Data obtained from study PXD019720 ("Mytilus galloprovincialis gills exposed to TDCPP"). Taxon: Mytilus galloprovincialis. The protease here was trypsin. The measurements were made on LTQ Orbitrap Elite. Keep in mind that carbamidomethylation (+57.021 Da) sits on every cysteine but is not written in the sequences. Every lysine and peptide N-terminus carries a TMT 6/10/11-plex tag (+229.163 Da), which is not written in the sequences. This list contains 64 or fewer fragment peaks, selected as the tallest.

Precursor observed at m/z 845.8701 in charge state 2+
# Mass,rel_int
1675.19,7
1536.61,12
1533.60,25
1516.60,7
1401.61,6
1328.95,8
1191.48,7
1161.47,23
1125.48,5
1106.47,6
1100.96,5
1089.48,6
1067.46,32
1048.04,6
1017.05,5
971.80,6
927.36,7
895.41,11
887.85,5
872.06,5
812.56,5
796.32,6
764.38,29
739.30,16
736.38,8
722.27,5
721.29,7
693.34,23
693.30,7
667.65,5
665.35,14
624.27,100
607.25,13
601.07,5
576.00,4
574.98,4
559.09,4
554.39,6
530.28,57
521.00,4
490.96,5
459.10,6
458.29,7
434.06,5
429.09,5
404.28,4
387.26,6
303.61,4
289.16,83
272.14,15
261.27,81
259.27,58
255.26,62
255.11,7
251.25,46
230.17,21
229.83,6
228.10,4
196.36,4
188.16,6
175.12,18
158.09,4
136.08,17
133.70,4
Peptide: GQDYAMGN[Deamidated]GYDNR - 99%
Error: +0.0 ppm
Matched intensity: 52%
Bond coverage: 8 of 12
Protein match: Uncharacterized protein (MGAL_10B057091, A0A8B6FCV1)
Protein's organism: Mytilus galloprovincialis
Precursor neutral mass: 1689.726 Da
Residues whose order the peaks leave open: G1-D3, G9-D11
Annotated peaks: imm Y = 136.08 | y1-NH3 = 158.09 | y1 = 175.12 | cleaved tag = 230.17 | y2-NH3 = 272.14 | y2 = 289.16 | a2 = 387.26 | b3 = 530.28 | y5-NH3 = 607.25 | y5 = 624.27 | a4 = 665.35 | b4 = 693.34 | y6-H2O = 721.29 | y6-NH3 = 722.27 | a5 = 736.38 | y6 = 739.30 | b5 = 764.38 | y7 = 796.32 | b6 = 895.41 | y8 = 927.36 | b8 = 1067.46 | b9-H2O = 1106.47 | y10 = 1161.47